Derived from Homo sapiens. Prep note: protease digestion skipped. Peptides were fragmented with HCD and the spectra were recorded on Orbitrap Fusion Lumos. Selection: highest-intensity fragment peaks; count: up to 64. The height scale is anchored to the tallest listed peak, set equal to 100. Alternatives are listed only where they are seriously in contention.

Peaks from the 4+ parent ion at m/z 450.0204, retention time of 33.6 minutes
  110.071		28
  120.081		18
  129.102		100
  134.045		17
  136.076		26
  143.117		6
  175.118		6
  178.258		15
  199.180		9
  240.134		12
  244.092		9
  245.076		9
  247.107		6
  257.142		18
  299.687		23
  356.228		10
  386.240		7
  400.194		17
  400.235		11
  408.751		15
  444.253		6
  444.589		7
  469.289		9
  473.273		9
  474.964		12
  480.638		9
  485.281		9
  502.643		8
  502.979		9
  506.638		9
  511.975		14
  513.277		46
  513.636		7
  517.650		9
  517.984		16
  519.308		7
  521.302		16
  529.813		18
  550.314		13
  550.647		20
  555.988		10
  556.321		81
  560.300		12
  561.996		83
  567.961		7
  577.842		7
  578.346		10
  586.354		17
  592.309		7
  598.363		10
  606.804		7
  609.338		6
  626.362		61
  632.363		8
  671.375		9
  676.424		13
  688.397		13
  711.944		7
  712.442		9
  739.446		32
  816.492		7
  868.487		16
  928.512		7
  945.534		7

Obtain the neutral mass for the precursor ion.
1796.052 Da, obtained as 4 × (m/z − 1.00728).

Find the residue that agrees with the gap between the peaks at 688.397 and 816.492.
The difference is 128.095, which corresponds to lysine (K), residue mass 128.095.

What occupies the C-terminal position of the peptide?
Aspartate, written D.

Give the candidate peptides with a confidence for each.
IQRDILLEKKKVAQD, almost certain

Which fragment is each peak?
[(134.05, "y1"), (560.30, "y5"), (688.40, "y6"), (816.49, "y7"), (408.75, "y7^2"), (945.53, "y8"), (473.27, "y8^2"), (529.81, "y9^2"), (586.35, "y10^2"), (519.31, "y13^3"), (562.00, "y14^3"), (513.28, "b4"), (257.14, "b4^2"), (626.36, "b5"), (739.45, "b6"), (244.09, "y2-H2O"), (245.08, "y2-NH3"), (671.38, "y6-NH3"), (400.24, "y7-NH3^2"), (928.51, "y8-NH3"), (521.30, "y9-NH3^2"), (577.84, "y10-NH3^2"), (609.34, "b5-NH3"), (485.28, "a4"), (598.36, "a5"), (386.24, "internal-EKK"), (400.19, "internal-QRD")]

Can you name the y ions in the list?
y1, y5, y6, y7, y8, y9, y10, y13 and y14.

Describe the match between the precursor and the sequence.
Calculated m/z: 450.0203; error: +0.3 ppm.

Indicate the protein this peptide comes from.
Mannosyl-oligosaccharide 1,2-alpha-mannosidase IA (MAN1A1, P33908), residues 146 to 160.